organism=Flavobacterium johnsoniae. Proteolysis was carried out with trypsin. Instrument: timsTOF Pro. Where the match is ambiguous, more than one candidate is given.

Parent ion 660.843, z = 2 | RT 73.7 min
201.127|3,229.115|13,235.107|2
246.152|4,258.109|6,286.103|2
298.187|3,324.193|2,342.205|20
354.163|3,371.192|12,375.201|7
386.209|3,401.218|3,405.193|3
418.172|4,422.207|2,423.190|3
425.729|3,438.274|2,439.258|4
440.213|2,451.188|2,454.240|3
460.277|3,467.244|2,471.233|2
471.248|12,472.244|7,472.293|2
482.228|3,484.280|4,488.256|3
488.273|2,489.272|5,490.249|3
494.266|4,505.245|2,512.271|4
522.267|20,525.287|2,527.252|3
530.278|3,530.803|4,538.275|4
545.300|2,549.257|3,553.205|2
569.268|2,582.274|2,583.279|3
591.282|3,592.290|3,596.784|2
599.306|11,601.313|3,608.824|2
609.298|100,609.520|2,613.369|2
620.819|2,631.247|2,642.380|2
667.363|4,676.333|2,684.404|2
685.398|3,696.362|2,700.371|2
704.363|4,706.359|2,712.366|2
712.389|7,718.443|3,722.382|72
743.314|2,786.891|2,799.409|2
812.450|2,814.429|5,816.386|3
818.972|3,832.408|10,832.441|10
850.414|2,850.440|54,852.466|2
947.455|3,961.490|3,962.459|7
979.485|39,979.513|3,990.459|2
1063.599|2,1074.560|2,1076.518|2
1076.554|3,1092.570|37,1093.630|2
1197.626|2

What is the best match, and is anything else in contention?
  DILEQISFEAR (99%)

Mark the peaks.
201.13 a2, 229.12 b2, 235.11 internal-SF, 246.15 y2, 258.11 internal-EQ, 324.19 b3-H2O, 342.21 b3, 371.19 internal-LEQ, 375.20 y3, 425.73 y7++, 471.25 b4, 484.28 internal-ILEQ, 490.25 y8++, 505.25 y4-NH3, 522.27 y4, 538.28 y9-NH3++, 582.27 b5-NH3, 591.28 y5-H2O, 599.31 b5, 609.30 y5, 704.36 y6-H2O, 712.39 b6, 722.38 y6, 799.41 b7, 832.44 y7-H2O, 850.44 y7, 961.49 y8-H2O, 962.46 y8-NH3, 979.49 y8, 1074.56 y9-H2O, 1092.57 y9